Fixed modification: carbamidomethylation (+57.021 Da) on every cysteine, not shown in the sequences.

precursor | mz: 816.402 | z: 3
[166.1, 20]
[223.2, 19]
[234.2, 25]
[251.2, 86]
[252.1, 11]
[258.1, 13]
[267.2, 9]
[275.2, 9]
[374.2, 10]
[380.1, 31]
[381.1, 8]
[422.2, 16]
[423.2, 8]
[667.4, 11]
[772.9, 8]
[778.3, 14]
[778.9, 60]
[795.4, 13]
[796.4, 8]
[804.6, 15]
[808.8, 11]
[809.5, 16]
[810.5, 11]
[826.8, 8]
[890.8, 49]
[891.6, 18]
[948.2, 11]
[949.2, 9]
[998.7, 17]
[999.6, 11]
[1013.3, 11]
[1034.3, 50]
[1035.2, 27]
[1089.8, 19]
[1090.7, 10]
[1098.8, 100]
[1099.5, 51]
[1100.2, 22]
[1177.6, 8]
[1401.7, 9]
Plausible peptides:
1. LHEATDYPWRPALTPFEFQK isolated at M+1, 0.30
Peak identities: 1098.8 = y(18)(2+) | 251.2 = b(2) | 1034.3 = y(17)(2+) | 890.8 = y(14)(2+) | 380.1 = b(3) | 223.2 = a(2) | 998.7 = y(16)(2+) | 422.2 = y(3) | 778.3 = y(6)-NH3 or y(19)(3+) | 258.1 = y(2)-NH3 | 795.4 = y(6) | 948.2 = y(15)(2+) | 808.8 = y(13)(2+) | 667.4 = b(6) or y(11)(2+) | 1013.3 = b(17)(2+) | 275.2 = y(2) | 826.8 = b(14)(2+) | 796.4 = y(6) M+1 | 772.9 = y(19)-NH3(3+) | 1177.6 = y(10) | 381.1 = b(3) M+1

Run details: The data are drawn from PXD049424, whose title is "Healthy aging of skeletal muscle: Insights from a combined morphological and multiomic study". This one is from Homo sapiens. Label-free proteomic profiling of healthy human skeletal muscle biopsies from two groups, to describe molecular differences in muscle under physiological conditions. The proteomes of the two groups were compared as part of a combined morphological, transcriptomic and proteomic study. Digestion protease: trypsin. Instrument: Orbitrap Fusion Lumos; fragmentation: HCD. Fragments were measured at unit resolution, so match them within 0.5 m/z.